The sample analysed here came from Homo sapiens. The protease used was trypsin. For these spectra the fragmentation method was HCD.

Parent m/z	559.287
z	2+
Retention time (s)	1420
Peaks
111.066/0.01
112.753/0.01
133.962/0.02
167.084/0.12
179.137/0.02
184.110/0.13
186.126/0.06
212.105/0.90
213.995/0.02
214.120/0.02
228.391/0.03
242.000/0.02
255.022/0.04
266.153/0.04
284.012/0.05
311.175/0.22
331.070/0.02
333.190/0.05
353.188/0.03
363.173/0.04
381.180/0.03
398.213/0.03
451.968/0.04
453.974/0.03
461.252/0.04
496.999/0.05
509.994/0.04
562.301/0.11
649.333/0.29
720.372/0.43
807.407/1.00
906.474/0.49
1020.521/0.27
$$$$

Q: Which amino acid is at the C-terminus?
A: R (arginine).

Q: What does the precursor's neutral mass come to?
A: M = (m/z − 1.00728) × 2 = 1116.559 Da.

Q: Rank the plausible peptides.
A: PNVSASTQASR
ID confidence: 99%

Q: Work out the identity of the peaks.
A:
* 184.11 = a2
* 186.13 = internal NV-CO
* 212.11 = b2
* 214.12 = internal NV
* 311.18 = b3
* 333.19 = y3
* 381.18 = b4-NH3
* 461.25 = y4
* 562.30 = y5
* 649.33 = y6
* 720.37 = y7
* 807.41 = y8
* 906.47 = y9
* 1020.52 = y10

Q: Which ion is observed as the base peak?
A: m/z 807.407 is due to y8, that is, the last 8 residues (SASTQASR), charge 1+.

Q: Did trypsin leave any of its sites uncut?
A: Zero missed sites.